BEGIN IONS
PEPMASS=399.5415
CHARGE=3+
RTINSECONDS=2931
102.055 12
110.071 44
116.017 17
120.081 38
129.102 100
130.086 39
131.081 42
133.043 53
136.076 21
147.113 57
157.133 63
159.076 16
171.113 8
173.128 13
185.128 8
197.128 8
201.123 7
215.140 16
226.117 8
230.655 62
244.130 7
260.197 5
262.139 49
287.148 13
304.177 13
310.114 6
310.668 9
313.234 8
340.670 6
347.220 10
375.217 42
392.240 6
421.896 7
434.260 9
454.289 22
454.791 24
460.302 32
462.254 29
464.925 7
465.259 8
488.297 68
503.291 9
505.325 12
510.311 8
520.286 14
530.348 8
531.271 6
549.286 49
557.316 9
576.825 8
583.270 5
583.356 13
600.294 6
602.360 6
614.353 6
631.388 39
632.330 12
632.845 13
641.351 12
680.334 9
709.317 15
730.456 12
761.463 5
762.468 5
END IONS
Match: FRAIC[Carbamidomethyl]SSIDK
Match confidence: 99%
Mods: carbamidomethylation on C5; Calculated mass: 1195.6019 Da; Mass error: +0.6 ppm; Organism: Homo sapiens; Precursor neutral mass: 1195.603 Da; Order not fixed by the main ion series: F1-R2, S7-I8
Annotation: y1 (147.113), y2 (262.139), y4 (462.254), y5 (549.286), y6 (709.317), b2 (304.177), b3 (375.217), b4 (488.297), y1-18 (129.102), y1-17 (130.086), y2-18 (244.130), y5-18 (531.271), b2-17 (287.148), a3 (347.220), a4 (460.302), imm(F) (120.081), imm(C(cam)) (133.043)

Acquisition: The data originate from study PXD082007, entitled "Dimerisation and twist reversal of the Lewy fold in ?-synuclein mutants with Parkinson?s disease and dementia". Sampled organism(s): Homo sapiens. Conditions of this sample: material: brain; extract: sarkosyl-insoluble fraction; method: label-free LC-MS/MS, Q Exactive Plus. The digestion used trypsin. The fragmentation method was HCD.